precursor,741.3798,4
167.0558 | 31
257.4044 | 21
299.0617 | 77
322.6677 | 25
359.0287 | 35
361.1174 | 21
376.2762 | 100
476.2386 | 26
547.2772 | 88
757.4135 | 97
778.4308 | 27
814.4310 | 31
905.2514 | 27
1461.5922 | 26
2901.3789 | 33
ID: [+229.1629]-MDAPIGQTVGNAVEVC[+57.0215]EALEC[+57.0215]LK[+229.1629]
Confidence: very likely, 90%
Next best: none close
Elemental formula: C120[13C]8H214N30[15N]2O41S3 | Calculated mass: 2961.5015 Da | Bond coverage: 6 of 22 | Source protein: Thymidine phosphorylase (tymp, A0A8M3B8W2) | Protein positions: 245-267 | Taxon: Danio rerio | Stretches of unproven order: M1-D2, P4-I5, Q7-L19, E20-L22
Marked peaks: 361.1174 int C[+57.0215]EA; 376.2762 y1; 476.2386 b2; 547.2772 b3; 757.4135 b5; 778.4308 y4; 814.4310 b6

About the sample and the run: Sampled organism(s): Danio rerio. Recorded for this sample: material: liver; time: 21 days exposure. Protease for the digest: trypsin. Data acquired on Q Exactive.